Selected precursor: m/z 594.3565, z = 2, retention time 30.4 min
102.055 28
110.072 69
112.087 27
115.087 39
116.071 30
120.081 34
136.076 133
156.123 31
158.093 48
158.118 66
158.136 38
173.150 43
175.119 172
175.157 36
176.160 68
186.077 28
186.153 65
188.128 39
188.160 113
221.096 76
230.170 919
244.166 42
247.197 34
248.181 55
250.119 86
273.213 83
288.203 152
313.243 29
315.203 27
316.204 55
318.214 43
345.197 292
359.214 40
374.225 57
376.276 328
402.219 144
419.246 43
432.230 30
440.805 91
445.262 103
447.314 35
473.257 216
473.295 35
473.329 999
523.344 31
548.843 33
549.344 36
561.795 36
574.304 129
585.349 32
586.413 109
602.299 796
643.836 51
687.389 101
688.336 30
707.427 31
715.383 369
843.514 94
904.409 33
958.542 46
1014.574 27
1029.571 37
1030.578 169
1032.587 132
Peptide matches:
1) [TMT6plex]-DGAELPK[TMT6plex] - secure, 98%
Modified residues: a TMT 6/10/11-plex tag on the N-terminus and a TMT 6/10/11-plex tag on K7
Calculated mass: 1186.6963 Da
Matched intensity: 63%
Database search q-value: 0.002
Protein's organism: Mus musculus
Precursor neutral mass: 1186.698 Da
Labelled peaks: 102.055 -> immonium E | 230.170 -> intact tag | 345.197 -> b_1 | 374.225 -> a_2 | 376.276 -> y_1 | 402.219 -> b_2 | 445.262 -> a_3 | 473.257 -> b_3 | 473.329 -> y_2 | 574.304 -> a_4 | 585.349 -> precursor-H2O²⁺ | 586.413 -> y_3 | 602.299 -> b_4 | 687.389 -> a_5 | 715.383 -> b_5 | 843.514 -> y_6

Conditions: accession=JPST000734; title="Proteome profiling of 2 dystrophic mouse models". Source species: Mus musculus. Sample details: strain: C57BL/6 background; material: tibialis anterior muscle; health: mixed: healthy and Duchenne muscular dystrophy models; multiplexed genotypes: wild type, mdx, mdx52 (3 mice each); fraction: IEF fraction 33. Digestion was done with trypsin. Acquisition details: instrument Q Exactive, fragmentation HCD.